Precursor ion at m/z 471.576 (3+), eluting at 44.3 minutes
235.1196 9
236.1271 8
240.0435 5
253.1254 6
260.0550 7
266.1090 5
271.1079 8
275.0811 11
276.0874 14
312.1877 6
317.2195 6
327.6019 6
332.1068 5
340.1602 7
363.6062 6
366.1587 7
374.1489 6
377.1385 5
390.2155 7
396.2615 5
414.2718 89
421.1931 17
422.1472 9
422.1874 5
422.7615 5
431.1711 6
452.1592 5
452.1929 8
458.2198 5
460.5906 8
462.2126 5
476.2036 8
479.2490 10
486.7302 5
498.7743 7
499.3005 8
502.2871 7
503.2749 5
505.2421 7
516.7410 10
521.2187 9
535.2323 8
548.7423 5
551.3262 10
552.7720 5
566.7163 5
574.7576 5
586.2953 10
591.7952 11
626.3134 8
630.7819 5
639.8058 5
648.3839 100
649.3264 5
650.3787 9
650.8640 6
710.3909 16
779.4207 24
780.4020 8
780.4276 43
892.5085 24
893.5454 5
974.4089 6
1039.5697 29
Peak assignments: 235.12 int(PH), 275.08 int(NC(cam)), 317.22 y3, 366.16 int(MPH), 374.15 b3, 390.22 y7++, 396.26 y4-H2O, 414.27 y4, 421.19 int(C(cam)FL), 422.15 int(NC(cam)F), 521.22 b4, 535.23 int(NC(cam)FL), 551.33 y5, 591.80 y10-NH3++, 648.38 y6, 779.42 y7, 892.51 y8, 1039.57 y9
Likeliest peptide: VNC(cam)FLMPHPGLK, 99%
PTMs: carbamidomethylation on C3 | Formula: C64H101N17O15S2 | Calculated monoisotopic mass: 1411.7104 Da | Matched intensity: 52% | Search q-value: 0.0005 | Precursor neutral mass: 1411.706 Da

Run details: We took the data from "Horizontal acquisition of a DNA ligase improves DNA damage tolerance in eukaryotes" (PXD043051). The biological material was derived from Adineta vaga. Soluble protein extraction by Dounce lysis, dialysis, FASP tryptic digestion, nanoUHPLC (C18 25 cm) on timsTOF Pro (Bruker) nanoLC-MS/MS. The sample: material: whole animal soluble protein extract. Proteins were proteolysed with trypsin. The mass spectrometer was timsTOF Pro.